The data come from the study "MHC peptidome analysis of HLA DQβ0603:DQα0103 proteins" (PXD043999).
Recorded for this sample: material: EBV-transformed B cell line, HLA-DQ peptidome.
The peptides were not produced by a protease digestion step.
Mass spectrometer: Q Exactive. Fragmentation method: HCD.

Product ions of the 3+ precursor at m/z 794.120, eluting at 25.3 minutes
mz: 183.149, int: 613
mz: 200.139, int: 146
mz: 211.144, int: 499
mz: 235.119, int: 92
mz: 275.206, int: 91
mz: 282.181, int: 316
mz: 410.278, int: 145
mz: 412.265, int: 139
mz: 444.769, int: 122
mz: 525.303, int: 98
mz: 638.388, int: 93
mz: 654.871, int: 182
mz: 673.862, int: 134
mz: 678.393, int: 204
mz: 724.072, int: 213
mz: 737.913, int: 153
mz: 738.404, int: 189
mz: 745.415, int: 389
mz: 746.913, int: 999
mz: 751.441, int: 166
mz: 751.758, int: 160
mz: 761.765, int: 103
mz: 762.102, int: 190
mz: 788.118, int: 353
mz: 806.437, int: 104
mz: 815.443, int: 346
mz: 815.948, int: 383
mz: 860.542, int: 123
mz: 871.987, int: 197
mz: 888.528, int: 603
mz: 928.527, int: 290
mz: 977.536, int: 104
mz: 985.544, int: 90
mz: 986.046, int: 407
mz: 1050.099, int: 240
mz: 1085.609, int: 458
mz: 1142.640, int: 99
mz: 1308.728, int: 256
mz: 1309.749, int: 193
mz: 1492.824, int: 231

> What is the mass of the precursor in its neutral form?
2379.338 Da, found by subtracting 1.00728 from the m/z and multiplying the difference by 3.

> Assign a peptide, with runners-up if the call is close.
PLAKDLLHPSPEEEKRKHKK
Confidence in the match: very strong
Other possibilities: none

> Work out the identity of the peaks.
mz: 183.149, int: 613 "a2"
mz: 200.139, int: 146 "AK internal"
mz: 211.144, int: 499 "b2"
mz: 235.119, int: 92 "HP internal"
mz: 275.206, int: 91 "y2"
mz: 282.181, int: 316 "b3"
mz: 410.278, int: 145 "b4"
mz: 412.265, int: 139 "y3"
mz: 444.769, int: 122 "b8^2"
mz: 525.303, int: 98 "b5"
mz: 638.388, int: 93 "b6"
mz: 654.871, int: 182 "y10^2"
mz: 673.862, int: 134 "unknown"
mz: 678.393, int: 204 "unknown"
mz: 724.072, int: 213 "y18^3"
mz: 737.913, int: 153 "y12-18^2"
mz: 738.404, int: 189 "y12-17^2"
mz: 745.415, int: 389 "unknown"
mz: 746.913, int: 999 "y12^2"
mz: 751.441, int: 166 "unknown"
mz: 751.758, int: 160 "unknown"
mz: 761.765, int: 103 "y19^3"
mz: 762.102, int: 190 "y19^3 13C"
mz: 788.118, int: 353 "parent-18^3"
mz: 806.437, int: 104 "y13-18^2"
mz: 815.443, int: 346 "y13^2"
mz: 815.948, int: 383 "y13^2 13C"
mz: 860.542, int: 123 "unknown"
mz: 871.987, int: 197 "y14^2"
mz: 888.528, int: 603 "b8"
mz: 928.527, int: 290 "y15^2"
mz: 977.536, int: 104 "y16-17^2"
mz: 985.544, int: 90 "unknown"
mz: 986.046, int: 407 "y16^2"
mz: 1050.099, int: 240 "y17^2"
mz: 1085.609, int: 458 "y18^2"
mz: 1142.640, int: 99 "unknown"
mz: 1308.728, int: 256 "y10"
mz: 1309.749, int: 193 "unknown"
mz: 1492.824, int: 231 "y12"